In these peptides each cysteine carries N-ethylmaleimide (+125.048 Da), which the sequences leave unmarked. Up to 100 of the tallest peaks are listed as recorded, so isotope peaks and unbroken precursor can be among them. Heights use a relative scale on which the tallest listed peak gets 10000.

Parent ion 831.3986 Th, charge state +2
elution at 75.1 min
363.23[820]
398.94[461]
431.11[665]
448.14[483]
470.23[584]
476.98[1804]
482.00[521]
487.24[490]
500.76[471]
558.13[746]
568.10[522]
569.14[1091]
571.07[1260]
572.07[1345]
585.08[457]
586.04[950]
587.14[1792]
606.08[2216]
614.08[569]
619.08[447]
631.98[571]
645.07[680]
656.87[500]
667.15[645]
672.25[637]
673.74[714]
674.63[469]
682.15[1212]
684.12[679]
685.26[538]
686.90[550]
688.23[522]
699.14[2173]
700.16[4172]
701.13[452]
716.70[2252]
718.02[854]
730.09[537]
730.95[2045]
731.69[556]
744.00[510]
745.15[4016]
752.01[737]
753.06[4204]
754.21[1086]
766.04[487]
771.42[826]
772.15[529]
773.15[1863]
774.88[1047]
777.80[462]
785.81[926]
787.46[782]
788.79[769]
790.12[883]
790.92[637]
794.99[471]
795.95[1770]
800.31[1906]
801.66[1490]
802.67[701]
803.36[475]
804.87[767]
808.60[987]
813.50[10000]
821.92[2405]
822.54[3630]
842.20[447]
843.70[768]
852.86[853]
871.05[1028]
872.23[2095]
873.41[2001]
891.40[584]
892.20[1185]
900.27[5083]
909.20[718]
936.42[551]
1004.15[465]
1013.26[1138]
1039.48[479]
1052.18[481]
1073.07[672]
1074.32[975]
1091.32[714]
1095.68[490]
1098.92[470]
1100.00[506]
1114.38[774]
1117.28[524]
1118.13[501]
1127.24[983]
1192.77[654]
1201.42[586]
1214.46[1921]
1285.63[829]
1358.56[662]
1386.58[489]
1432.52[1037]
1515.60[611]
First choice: QTFASNLFFENSTR, 99%
Modifications: none
Chemical formula: C74H108N20O24
Theoretical neutral mass: 1660.7845 Da
Matched intensity: 31%
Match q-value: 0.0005
Fragment ions:
mz,ion
900.27,y7
753.06,y6
745.15,b7-NH3
822.54,p-H2O++
716.70,y12++
606.08,y5
1214.46,y10
476.98,y4
892.20,b8-NH3
1013.26,y8
754.21,y6 13C
1432.52,y12
1127.24,y9
1285.63,y11
363.23,y3
909.20,b8
431.11,b4-NH3
1515.60,y13-H2O
631.98,b6-NH3
1386.58,b12
448.14,b4

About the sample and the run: Digestion was done with trypsin. Acquisition: CID on Orbitrap Fusion Lumos. Fragment masses are of low resolution, good to about 0.5 m/z.